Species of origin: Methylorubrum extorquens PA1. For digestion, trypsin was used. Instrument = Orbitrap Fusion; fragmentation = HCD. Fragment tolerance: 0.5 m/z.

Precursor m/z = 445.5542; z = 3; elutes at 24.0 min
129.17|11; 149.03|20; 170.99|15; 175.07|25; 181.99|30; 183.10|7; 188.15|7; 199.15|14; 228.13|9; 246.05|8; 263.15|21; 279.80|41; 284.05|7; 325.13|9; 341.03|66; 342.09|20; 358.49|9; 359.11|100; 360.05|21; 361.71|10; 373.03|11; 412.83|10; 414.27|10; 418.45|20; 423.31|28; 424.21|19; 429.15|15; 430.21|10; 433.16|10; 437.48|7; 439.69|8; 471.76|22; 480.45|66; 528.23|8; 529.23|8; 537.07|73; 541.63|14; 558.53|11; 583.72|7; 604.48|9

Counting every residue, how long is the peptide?
Residues: 11.

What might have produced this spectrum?
#1 DM[+15.9949]LNTADNIRR - confident, 99%

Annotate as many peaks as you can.
175.07: y1, 263.15: b2, 279.80: y4^2, 373.03: y6^2, 423.31: y7^2, 437.48: b8-H2O^2, 439.69: p-H2O^3, 480.45: y8^2, 537.07: y9^2, 558.53: y4

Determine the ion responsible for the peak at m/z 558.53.
That peak, m/z 558.53, is y4: the last 4 residues (NIRR), charge 1+.

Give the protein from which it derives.
Protein GrpE (grpE, A0A2N9AZI5), residues 81 to 91.

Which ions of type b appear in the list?
b2.

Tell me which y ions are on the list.
y1, y4, y6, y7, y8 and y9.